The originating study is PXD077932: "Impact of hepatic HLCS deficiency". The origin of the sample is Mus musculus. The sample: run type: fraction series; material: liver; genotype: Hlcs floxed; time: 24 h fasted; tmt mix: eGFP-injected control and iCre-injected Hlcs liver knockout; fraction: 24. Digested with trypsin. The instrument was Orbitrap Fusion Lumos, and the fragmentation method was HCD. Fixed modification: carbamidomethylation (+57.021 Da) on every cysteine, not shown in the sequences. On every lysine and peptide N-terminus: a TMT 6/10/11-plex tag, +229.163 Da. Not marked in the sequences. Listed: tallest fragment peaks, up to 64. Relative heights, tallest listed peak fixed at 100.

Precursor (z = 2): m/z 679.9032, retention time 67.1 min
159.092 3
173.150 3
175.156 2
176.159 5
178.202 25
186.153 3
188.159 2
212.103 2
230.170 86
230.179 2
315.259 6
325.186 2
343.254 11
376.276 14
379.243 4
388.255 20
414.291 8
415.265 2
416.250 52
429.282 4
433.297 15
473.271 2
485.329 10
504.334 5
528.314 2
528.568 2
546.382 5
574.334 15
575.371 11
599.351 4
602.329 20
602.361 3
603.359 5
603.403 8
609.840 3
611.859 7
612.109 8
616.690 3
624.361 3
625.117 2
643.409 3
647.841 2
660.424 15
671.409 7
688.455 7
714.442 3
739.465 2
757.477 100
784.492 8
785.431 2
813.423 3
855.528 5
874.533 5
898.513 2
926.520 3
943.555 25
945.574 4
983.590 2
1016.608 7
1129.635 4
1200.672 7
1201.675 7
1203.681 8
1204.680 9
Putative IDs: {"WWPGGLGK": "very strong, 99%"}
Modifications: only the fixed ones
Theoretical neutral mass: 1357.7912 Da
Intensity explained: 62%
Bond coverage: 7 of 7
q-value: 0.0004
Neutral mass: 1357.792 Da
Marked peaks: 159.092 = imm. W | 212.103 = PGG internal | 230.170 = whole tag | 325.186 = PGGL internal | 376.276 = y1 | 379.243 = y6^2 | 388.255 = a1 | 416.250 = b1 | 433.297 = y2 | 546.382 = y3 | 574.334 = a2 | 602.329 = b2 | 603.403 = y4 | 660.424 = y5 | 757.477 = y6 | 785.431 = a5 | 813.423 = b5 | 943.555 = y7